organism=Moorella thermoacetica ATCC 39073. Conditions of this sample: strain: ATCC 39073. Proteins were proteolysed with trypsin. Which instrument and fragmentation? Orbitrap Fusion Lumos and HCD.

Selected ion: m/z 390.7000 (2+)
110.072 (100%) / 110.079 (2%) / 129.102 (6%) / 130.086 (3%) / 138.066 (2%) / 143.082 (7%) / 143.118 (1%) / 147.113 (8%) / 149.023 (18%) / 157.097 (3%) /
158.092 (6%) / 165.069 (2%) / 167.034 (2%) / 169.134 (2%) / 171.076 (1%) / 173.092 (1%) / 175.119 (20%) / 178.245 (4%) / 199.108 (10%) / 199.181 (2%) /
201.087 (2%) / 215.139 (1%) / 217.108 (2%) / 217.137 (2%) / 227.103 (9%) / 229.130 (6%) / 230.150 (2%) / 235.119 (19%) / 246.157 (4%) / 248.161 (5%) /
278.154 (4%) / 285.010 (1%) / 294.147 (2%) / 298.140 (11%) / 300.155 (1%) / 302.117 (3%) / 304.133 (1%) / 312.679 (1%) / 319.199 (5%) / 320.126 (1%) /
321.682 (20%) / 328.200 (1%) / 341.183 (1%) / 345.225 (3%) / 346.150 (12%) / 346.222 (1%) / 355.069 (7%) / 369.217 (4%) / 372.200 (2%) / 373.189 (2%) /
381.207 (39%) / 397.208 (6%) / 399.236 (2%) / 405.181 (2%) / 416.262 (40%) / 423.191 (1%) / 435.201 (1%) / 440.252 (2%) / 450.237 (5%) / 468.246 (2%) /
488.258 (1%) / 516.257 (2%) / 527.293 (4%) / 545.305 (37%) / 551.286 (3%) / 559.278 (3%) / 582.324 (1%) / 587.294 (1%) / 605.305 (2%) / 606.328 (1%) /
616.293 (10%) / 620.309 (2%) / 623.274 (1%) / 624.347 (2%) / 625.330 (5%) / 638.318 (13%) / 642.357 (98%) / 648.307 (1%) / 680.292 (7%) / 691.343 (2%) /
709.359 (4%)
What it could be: {"AASTMATK": "90%"}
PTMs: none
Elemental formula: C31H57N9O12S
Calculated mass: 779.3847 Da
Backbone bonds with an ion: 7 of 7
Cleavage: one end was not made by the enzyme
Peak assignments: [(638.32, "y(6)"), (147.11, "y(1)"), (143.08, "b(2)"), (129.10, "y(1)-H2O"), (248.16, "y(2)"), (450.24, "y(4)"), (319.20, "y(3)"), (709.36, "y(7)"), (130.09, "y(1)-NH3"), (551.29, "y(5)"), (230.15, "y(2)-H2O"), (217.11, "y(4)-NH3(2+)"), (691.34, "y(7)-H2O"), (620.31, "y(6)-H2O")]